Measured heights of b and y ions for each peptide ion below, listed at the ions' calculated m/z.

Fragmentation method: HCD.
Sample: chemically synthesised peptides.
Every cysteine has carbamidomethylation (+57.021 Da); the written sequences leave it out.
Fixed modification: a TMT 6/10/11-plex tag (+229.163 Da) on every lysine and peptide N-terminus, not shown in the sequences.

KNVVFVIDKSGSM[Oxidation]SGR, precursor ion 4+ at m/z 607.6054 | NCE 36
'175.12' '27' (y1)
'232.14' '10' (y2)
'294.22' '18' (b1^2)
'319.17' '11' (y3)
'351.24' '46' (b2^2)
'400.77' '100' (b3^2)
'450.31' '95' (b4^2)
'523.84' '79' (b5^2)
'527.78' '20' (y8^2)
'573.38' '57' (b6^2)
'577.71' '13' (b9^3)
'585.29' '3' (y9^2)
'606.72' '8' (b10^3)
'625.73' '12' (b11^3)
'629.92' '16' (b7^2)
'641.83' '5' (y10^2)
'654.74' '13' (b12^3)
'687.43' '33' (b8^2)
'691.37' '4' (y11^2)
'697.29' '3' (y7)
'701.47' '4' (b2)
'703.75' '3' (b13^3)
'751.77' '7' (b15^3)
'764.90' '7' (y12^2)
'800.54' '4' (b3)
'814.44' '5' (y13^2)
'899.61' '5' (b4)
'1046.68' '3' (b5)

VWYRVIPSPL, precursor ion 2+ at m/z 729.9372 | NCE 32
'229.15' '100' (y2)
'316.19' '7' (y3)
'329.24' '33' (b1)
'413.24' '28' (y4)
'467.28' '7' (b5^2)
'515.32' '9' (b2)
'523.82' '26' (b6^2)
'526.32' '4' (y5)
'572.35' '12' (b7^2)
'615.86' '37' (b8^2)
'664.39' '5' (b9^2)
'678.38' '5' (b3)
'781.49' '3' (y7)
'834.48' '2' (b4)
'933.55' '4' (b5)
'944.56' '7' (y8)
'1046.63' '19' (b6)
'1130.64' '26' (y9)
'1230.72' '14' (b8)

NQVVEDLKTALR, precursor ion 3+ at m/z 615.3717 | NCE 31
'175.12' '28' (y1)
'344.21' '6' (b1)
'465.82' '100' (y6^2)
'472.27' '8' (b2)
'523.33' '17' (y7^2)
'571.34' '11' (b3)
'587.85' '3' (y8^2)
'637.39' '6' (y9^2)
'670.41' '6' (b4)
'686.92' '6' (y10^2)
'692.91' '8' (b8^2)
'743.44' '6' (b9^2)
'750.95' '6' (y11^2)
'778.96' '11' (b10^2)
'799.45' '6' (b5)
'835.50' '19' (b11^2)
'914.48' '22' (b6)

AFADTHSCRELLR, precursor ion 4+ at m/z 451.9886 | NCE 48
'175.12' '67' (y1)
'288.20' '13' (y2)
'301.21' '100' (b1)
'343.72' '3' (y5^2)
'357.52' '2' (y8^3)
'401.29' '13' (y3)
'423.73' '3' (y6^2)
'448.28' '46' (b2)
'467.25' '16' (y7^2)
'519.31' '13' (b3)
'530.33' '10' (y4)
'535.78' '2' (y8^2)
'634.34' '20' (b4)

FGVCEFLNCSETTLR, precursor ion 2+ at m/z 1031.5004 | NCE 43
'175.12' '100' (y1)
'288.20' '19' (y2)
'377.24' '57' (b1)
'389.25' '14' (y3)
'434.26' '98' (b2)
'490.30' '42' (y4)
'533.33' '69' (b3)
'693.36' '32' (b4)
'706.37' '13' (y6)
'822.40' '95' (b5)
'866.40' '11' (y7)
'969.47' '57' (b6)
'980.45' '15' (y8)
'1082.55' '22' (b7)
'1093.53' '10' (y9)
'1196.60' '18' (b8)
'1240.60' '22' (y10)
'1529.67' '7' (y12)

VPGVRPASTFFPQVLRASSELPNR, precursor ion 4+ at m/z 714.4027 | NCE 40
'175.12' '67' (y1)
'289.16' '2' (y2)
'329.24' '100' (b1)
'369.74' '36' (b5^2)
'386.21' '30' (y3)
'453.79' '3' (b7^2)
'483.31' '30' (b3)
'489.61' '3' (y13^3)
'497.31' '3' (b8^2)
'499.30' '47' (y4)
'515.28' '3' (y9^2)
'547.83' '16' (b9^2)
'571.82' '3' (y10^2)
'582.38' '20' (b4)
'621.36' '55' (b10^2)
'628.34' '8' (y5)
'661.39' '5' (b16^3)
'685.38' '4' (y12^2)
'694.90' '73' (b11^2)
'714.08' '10' (b18^3)
'715.37' '26' (y6)
'733.91' '28' (y13^2)
'743.42' '10' (b12^2)
'758.41' '4' (y20^3)
'786.10' '56' (b20^3)
'802.41' '22' (y7)
'807.44' '48' (y14^2)
'823.80' '12' (b21^3)
'842.79' '49' (y23^3)
'856.99' '8' (b14^2)
'873.44' '39' (y8)
'880.98' '18' (y15^2)
'894.16' '12' (b23^3)
'931.50' '14' (y16^2)
'975.02' '22' (y17^2)
'1010.53' '13' (y18^2)
'1059.06' '64' (y19^2)
'1142.63' '5' (y10)
'1178.65' '10' (b20^2)
'1263.68' '5' (y23^2)

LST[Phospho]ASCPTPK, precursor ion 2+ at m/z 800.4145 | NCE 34
'343.25' '33' (b1)
'376.28' '21' (y1)
'430.29' '17' (b2)
'473.33' '100' (y2)
'574.38' '5' (y3)
'611.30' '4' (b3)
'671.43' '38' (y4)
'682.34' '5' (b4)
'831.46' '14' (y5)
'918.49' '9' (y6)
'989.53' '20' (y7)

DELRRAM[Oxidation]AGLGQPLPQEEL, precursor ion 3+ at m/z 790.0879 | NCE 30
'132.10' '20' (y1)
'261.14' '3' (y2)
'345.20' '21' (b1)
'390.19' '4' (y3)
'450.27' '2' (b5^2)
'474.24' '11' (b2)
'485.79' '2' (b6^2)
'518.25' '4' (y4)
'615.30' '82' (y5)
'679.87' '1' (b10^2)
'708.38' '16' (b11^2)
'728.38' '2' (y6)
'743.42' '3' (b4)
'772.41' '95' (b12^2)
'820.94' '20' (b13^2)
'825.44' '6' (y7)
'877.48' '100' (b14^2)
'948.01' '3' (y17^2)
'990.04' '6' (b16^2)
'1012.53' '3' (y18^2)
'1054.56' '4' (b17^2)

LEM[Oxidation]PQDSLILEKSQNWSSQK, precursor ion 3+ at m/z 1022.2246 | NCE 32
'343.25' '40' (b1)
'376.28' '60' (y1)
'472.30' '100' (b2)
'591.37' '40' (y3)
'619.33' '40' (b3)
'678.40' '40' (y4)
'775.94' '60' (y9^2)
'840.46' '20' (y10^2)
'864.48' '40' (y5)
'897.00' '40' (y11^2)
'936.53' '40' (b12^2)
'959.47' '40' (b6)
'978.52' '40' (y6)
'1053.60' '100' (y14^2)
'1193.61' '40' (y8)
'1223.67' '60' (y17^2)

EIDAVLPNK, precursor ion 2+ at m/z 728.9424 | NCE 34
'359.21' '100' (b1)
'376.28' '52' (y1)
'472.30' '32' (b2)
'490.32' '15' (y2)
'658.36' '65' (b4)
'700.46' '52' (y4)
'757.43' '77' (b5)
'799.52' '10' (y5)
'870.51' '61' (b6)
'967.57' '1' (b7)
'985.59' '9' (y7)
'1081.61' '2' (b8)
'1098.67' '6' (y8)

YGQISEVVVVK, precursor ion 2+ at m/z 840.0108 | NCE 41
'376.28' '72' (y1)
'393.23' '40' (b1)
'450.26' '39' (b2)
'475.34' '45' (y2)
'574.41' '33' (y3)
'578.31' '100' (b3)
'673.48' '19' (y4)
'691.40' '33' (b4)
'772.55' '8' (y5)
'778.43' '28' (b5)
'901.59' '3' (y6)
'907.47' '85' (b6)
'988.62' '8' (y7)
'1006.54' '47' (b7)
'1101.71' '2' (y8)
'1105.61' '26' (b8)
'1204.68' '9' (b9)
'1286.79' '2' (y10)
'1303.75' '2' (b10)

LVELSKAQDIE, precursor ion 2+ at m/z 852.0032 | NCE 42
'148.06' '2' (y1)
'261.14' '1' (y2)
'343.25' '100' (b1)
'442.32' '48' (b2)
'564.87' '14' (b6^2)
'571.37' '78' (b3)
'600.39' '8' (b7^2)
'664.42' '7' (b8^2)
'684.45' '28' (b4)
'721.93' '36' (b9^2)
'771.48' '16' (b5)
'778.48' '1' (b10^2)
'932.53' '5' (y6)
'1019.56' '8' (y7)
'1132.64' '4' (y8)
'1261.68' '4' (y9)
'1360.75' '3' (y10)

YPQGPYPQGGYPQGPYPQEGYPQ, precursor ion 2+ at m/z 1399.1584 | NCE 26
'147.08' '7' (y1)
'244.13' '100' (y2)
'393.23' '24' (b1)
'407.19' '9' (y3)
'464.21' '4' (y4)
'593.26' '5' (y5)
'618.34' '14' (b3)
'675.37' '5' (b4)
'818.37' '61' (y7)
'935.48' '40' (b6)
'981.43' '2' (y8)
'1078.48' '8' (y9)
'1135.51' '23' (y10)
'1160.59' '14' (b8)
'1217.62' '5' (b9)
'1274.64' '9' (b10)
'1360.62' '52' (y12)
'1437.70' '94' (b11)
'1523.68' '2' (y13)
'1637.72' '2' (y15)
'1662.81' '17' (b13)
'1719.83' '6' (b14)
'1862.83' '2' (y17)
'1979.95' '8' (b16)

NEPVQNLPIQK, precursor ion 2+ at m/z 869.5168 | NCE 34
'344.21' '33' (b1)
'376.28' '38' (y1)
'473.26' '86' (b2)
'504.33' '32' (y2)
'570.31' '9' (b3)
'617.42' '4' (y3)
'633.39' '1' (y9^2)
'669.38' '18' (b4)
'714.47' '100' (y4)
'797.44' '16' (b5)
'827.56' '15' (y5)
'911.48' '32' (b6)
'941.60' '12' (y6)
'1024.56' '29' (b7)
'1069.66' '8' (y7)
'1121.62' '2' (b8)
'1168.73' '2' (y8)
'1234.70' '5' (b9)
'1265.78' '24' (y9)
'1362.76' '4' (b10)
'1394.82' '3' (y10)